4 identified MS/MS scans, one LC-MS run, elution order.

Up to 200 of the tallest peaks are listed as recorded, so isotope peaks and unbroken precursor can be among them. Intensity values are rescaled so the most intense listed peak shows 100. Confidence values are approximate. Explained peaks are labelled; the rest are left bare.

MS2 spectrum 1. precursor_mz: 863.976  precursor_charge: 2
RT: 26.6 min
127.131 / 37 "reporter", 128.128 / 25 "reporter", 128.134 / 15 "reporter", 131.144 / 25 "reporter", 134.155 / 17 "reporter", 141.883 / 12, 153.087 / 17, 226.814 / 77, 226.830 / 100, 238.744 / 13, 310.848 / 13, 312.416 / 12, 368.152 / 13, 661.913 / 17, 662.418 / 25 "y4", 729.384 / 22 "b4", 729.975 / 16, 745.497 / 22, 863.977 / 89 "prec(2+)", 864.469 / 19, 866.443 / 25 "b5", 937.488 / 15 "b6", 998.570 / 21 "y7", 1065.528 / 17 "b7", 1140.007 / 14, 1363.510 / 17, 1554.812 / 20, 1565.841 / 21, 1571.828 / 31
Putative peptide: [TMTpro]-ADTHHAQGPGK[TMTpro]
P(correct): 0.90
PTMs: a TMTpro tag on the N-terminus and a TMTpro tag on K11; Molecular formula: C62[13C]14H121N19[15N]4O22

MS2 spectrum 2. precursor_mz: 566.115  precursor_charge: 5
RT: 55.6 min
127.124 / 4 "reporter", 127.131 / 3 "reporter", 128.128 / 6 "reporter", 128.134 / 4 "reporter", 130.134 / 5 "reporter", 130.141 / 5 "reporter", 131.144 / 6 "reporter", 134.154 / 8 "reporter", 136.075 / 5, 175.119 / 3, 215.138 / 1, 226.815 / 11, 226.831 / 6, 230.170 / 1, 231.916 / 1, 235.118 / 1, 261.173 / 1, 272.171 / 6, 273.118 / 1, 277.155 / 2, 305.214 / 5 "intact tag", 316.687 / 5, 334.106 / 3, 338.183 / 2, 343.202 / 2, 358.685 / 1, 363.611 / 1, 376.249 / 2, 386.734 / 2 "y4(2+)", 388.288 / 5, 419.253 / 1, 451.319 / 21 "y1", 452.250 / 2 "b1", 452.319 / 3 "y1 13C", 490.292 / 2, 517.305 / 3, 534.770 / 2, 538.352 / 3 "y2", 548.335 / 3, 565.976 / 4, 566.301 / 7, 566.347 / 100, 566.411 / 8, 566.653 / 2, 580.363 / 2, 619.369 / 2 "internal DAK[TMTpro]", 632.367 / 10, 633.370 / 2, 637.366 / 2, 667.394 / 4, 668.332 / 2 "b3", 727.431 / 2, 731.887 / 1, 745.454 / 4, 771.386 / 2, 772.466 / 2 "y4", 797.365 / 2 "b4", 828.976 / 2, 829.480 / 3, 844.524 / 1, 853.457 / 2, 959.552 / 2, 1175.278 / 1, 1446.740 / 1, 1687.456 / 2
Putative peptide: [TMTpro]-M[Oxidation]TDEAGEDAK[TMTpro]LVAVPHSK[TMTpro]
P(correct): 0.90
PTMs: a TMTpro tag on the N-terminus, oxidation on M1, a TMTpro tag on K10 and a TMTpro tag on K18; Molecular formula: C104[13C]21H207N25[15N]6O39S
Looks chimeric with: [TMTpro]-AQQIVDATDK[TMTpro] [z=3] - 566.347 -> y2; 632.367 -> b3; 667.394 -> y3; 745.454 -> b4; 844.524 -> b5; 853.457 -> y5; 959.552 -> b6

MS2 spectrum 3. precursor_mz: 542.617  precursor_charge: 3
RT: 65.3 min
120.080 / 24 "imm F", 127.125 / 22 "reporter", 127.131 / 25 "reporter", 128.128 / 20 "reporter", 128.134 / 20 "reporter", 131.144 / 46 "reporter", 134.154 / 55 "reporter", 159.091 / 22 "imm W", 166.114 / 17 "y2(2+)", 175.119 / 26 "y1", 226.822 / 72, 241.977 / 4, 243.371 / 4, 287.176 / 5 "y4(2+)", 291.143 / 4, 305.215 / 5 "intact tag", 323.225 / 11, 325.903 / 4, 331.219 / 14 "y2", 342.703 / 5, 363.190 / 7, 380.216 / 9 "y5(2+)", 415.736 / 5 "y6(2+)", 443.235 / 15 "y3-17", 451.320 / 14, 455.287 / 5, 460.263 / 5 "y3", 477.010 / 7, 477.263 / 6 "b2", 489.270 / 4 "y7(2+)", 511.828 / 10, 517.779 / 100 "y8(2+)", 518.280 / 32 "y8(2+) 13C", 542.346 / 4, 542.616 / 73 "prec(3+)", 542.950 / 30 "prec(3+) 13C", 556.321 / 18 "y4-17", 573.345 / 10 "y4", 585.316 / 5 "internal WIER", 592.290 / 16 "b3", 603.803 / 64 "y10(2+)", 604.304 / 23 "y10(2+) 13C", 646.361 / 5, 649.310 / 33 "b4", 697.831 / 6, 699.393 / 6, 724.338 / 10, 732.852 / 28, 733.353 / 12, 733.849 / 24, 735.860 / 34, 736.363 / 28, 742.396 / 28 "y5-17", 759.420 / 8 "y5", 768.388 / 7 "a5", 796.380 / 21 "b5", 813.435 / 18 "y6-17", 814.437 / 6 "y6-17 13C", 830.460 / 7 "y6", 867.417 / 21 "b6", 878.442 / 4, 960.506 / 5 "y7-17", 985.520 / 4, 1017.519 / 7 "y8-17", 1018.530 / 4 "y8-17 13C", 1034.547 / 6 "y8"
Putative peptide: [TMTpro]-DGDGFAWIERR
P(correct): 0.85
Close rivals: [TMTpro]-DGDGFAWLERR - 0.10
PTMs: a TMTpro tag on the N-terminus; Molecular formula: C66[13C]7H109N19[15N]2O21

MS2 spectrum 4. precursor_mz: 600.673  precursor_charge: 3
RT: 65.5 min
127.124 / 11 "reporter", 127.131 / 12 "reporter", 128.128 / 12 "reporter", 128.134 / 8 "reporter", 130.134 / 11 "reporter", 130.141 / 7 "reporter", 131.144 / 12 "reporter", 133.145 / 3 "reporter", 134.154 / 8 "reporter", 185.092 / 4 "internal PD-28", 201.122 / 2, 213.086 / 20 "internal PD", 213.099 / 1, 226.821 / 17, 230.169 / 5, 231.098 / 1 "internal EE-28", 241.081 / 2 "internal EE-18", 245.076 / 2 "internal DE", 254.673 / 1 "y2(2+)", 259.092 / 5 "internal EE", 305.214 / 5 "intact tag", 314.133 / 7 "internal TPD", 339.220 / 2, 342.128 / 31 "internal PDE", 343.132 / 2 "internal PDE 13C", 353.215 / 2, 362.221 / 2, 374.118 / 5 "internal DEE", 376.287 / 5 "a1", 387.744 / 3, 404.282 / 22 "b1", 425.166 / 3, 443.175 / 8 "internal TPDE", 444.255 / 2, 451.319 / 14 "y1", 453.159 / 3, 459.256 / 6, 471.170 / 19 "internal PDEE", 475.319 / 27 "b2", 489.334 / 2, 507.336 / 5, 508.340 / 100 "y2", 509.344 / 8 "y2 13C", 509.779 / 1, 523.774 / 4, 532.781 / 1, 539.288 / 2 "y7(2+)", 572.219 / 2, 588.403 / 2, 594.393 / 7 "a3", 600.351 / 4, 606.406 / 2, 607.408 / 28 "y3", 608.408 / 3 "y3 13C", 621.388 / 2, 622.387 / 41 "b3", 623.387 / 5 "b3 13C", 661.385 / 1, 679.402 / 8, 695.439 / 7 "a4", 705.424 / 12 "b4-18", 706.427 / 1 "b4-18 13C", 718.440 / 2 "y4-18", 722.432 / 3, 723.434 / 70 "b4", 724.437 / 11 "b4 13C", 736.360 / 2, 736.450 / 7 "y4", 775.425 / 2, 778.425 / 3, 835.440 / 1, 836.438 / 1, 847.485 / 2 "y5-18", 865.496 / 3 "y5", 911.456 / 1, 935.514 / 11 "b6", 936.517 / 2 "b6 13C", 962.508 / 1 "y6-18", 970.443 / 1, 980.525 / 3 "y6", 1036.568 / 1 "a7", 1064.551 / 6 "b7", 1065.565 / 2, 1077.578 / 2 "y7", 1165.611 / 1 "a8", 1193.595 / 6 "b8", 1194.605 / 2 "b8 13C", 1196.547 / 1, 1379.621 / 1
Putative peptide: [TMTpro]-VAFTPDEEVGK[TMTpro]
P(correct): 0.99
PTMs: a TMTpro tag on the N-terminus and a TMTpro tag on K11; Molecular formula: C69[13C]14H132N14[15N]4O25

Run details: Peptides were generated by digestion with trypsin. Tandem mass spectra were obtained on Orbitrap Fusion Lumos.